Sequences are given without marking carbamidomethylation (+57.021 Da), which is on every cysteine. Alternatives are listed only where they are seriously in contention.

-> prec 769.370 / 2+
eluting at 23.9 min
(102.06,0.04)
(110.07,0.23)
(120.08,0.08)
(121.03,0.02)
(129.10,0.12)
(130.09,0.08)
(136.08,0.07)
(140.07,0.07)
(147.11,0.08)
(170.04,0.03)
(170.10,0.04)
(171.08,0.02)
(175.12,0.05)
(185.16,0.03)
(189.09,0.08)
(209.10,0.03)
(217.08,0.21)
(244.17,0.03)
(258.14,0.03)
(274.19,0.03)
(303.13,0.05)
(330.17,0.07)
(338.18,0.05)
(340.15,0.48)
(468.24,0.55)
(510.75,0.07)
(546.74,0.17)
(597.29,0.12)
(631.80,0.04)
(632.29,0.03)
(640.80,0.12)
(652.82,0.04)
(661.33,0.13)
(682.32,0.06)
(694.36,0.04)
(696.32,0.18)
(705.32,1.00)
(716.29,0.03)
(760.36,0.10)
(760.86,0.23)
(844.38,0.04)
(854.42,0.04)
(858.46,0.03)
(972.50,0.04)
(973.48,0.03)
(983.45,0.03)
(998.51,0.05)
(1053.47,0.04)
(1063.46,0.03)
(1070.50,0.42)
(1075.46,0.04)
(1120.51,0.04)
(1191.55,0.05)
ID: SEIAHRFNDLGEK, carrying a sodium ion in place of a proton (+21.982 Da) at an undetermined site
Probability correct: 0.40
Peak labels: 468.24 y4 | 1070.50 b9 | 110.07 Imm-H | 760.86 prec-NH3++ | 217.08 b2 | 696.32 b12++ | 661.33 y11++ | 129.10 y1-H2O | 760.36 prec-H2O++ | 189.09 a2 | 120.08 Imm-F | 147.11 y1 | 130.09 y1-NH3 | 330.17 b3 | 1191.55 y10-NH3 | 844.38 y7 | 694.36 b6 | 1120.51 y9-NH3 | 652.82 y11-NH3++ | 102.06 Imm-E | 1053.47 b9-NH3 | 209.10 internal-AH | 983.45 y8-NH3

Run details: The sample material stems from Equus caballus. Sample details: material: synovial fluid; extract: ProteoMiner depleted. Cleaved with trypsin. The spectra were recorded on Q Exactive.